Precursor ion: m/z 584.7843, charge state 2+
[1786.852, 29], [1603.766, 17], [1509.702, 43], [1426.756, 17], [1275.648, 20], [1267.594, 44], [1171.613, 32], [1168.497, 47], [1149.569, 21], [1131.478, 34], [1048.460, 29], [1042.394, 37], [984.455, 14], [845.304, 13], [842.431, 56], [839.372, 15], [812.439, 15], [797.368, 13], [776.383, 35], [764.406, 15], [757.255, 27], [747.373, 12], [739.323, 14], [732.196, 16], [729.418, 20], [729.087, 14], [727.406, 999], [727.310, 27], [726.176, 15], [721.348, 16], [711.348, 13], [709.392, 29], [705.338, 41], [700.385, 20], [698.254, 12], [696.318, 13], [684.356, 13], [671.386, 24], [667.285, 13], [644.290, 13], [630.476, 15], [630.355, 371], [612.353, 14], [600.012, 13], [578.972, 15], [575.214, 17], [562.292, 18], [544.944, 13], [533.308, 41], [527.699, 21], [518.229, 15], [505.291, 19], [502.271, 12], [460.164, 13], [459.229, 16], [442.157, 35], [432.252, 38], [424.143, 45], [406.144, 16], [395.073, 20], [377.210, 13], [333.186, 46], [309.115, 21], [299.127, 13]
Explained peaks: b4-18 309.115, y3 333.186, b5-18 424.143, y4 432.252, b5 442.157, y5 533.308, y6 630.355, y7-18 709.392, y7 727.406, y8 842.431
Matches:
  (pyro)-QGASDPPTVASR: 99%
Elemental formula: C48H77N15O19; Calculated mass: 1167.5520 Da; Precursor mass error: +1.7 ppm; Intensity explained: 61%; Neutral mass: 1167.554 Da; Residues the ladder does not order: Q1-S4, A10-R12

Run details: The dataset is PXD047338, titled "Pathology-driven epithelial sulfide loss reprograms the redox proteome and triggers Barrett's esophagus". Organism(s): Homo sapiens. Sample conditions: material: esophageal biopsy. The enzyme used for digestion was trypsin. Spectra were acquired on timsTOF Pro 2.